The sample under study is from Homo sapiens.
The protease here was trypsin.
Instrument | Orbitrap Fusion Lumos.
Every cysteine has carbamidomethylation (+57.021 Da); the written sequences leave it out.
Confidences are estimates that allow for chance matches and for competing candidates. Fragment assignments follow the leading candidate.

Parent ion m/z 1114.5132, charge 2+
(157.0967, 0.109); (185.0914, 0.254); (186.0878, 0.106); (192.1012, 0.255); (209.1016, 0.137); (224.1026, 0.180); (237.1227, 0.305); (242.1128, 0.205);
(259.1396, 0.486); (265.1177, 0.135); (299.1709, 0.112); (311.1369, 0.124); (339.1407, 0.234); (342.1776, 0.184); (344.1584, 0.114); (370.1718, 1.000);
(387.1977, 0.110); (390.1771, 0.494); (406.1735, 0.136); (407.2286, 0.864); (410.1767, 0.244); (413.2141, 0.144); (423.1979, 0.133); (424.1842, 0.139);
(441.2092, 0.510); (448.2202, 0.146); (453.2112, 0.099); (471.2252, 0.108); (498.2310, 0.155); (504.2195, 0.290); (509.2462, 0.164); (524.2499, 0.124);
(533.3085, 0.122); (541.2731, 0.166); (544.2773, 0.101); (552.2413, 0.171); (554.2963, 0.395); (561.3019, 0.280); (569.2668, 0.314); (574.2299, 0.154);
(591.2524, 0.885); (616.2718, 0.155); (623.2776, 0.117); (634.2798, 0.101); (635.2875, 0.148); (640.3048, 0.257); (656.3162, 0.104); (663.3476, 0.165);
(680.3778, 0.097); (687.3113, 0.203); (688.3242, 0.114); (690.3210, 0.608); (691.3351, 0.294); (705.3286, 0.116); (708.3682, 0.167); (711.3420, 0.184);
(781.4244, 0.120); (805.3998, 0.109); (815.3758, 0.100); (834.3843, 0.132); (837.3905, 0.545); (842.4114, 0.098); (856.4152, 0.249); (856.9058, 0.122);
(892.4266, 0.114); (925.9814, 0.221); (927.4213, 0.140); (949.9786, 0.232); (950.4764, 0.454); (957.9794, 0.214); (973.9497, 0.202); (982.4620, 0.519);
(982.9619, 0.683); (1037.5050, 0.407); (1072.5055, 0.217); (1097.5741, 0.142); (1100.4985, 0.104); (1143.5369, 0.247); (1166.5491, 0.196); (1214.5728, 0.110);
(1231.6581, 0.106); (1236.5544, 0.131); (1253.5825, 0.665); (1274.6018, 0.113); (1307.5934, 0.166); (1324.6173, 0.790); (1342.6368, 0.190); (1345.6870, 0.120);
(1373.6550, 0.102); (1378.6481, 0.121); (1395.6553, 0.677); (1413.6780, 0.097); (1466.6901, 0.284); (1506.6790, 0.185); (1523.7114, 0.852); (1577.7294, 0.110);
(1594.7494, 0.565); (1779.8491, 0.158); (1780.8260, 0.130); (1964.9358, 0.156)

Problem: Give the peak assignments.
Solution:
mz,ion
390.1771,y3 +HAY
504.2195,y4 +N
591.2524,y5 +S
690.3210,y6 +V
837.3905,y7 +F
950.4764,y8 +L
1037.5050,y9 +S
1166.5491,y10 +E
1253.5825,y11 +S
1324.6173,y12 +A
1395.6553,y13 +A
1466.6901,y14 +A
1523.7114,y15 +G
1594.7494,y16 +A
982.4620,y20++
265.1177,b2 +YT
634.2798,b6
574.2299,y5-NH3
1236.5544,y11-NH3
1307.5934,y12-NH3
1506.6790,y15-NH3
1577.7294,y16-NH3
973.9497,y20-NH3++
344.1584,b3-H2O
616.2718,b6-H2O
687.3113,b7-H2O
815.3758,b9-H2O
237.1227,a2
157.0967,PS-CO internal
185.0914,PS internal
186.0878,GQ internal
209.1016,HA internal
224.1026,PSG-H2O internal
242.1128,PSG internal
339.1407,SNH internal
370.1718,PSGQ internal
410.1767,SNHA internal
441.2092,PSGQA internal
448.2202,FVSN internal
498.2310,PSGQAG internal
982.9619,y20++ isotope

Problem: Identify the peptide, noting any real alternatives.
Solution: YTPSGQAGAAASESLFVSNHAY (99%)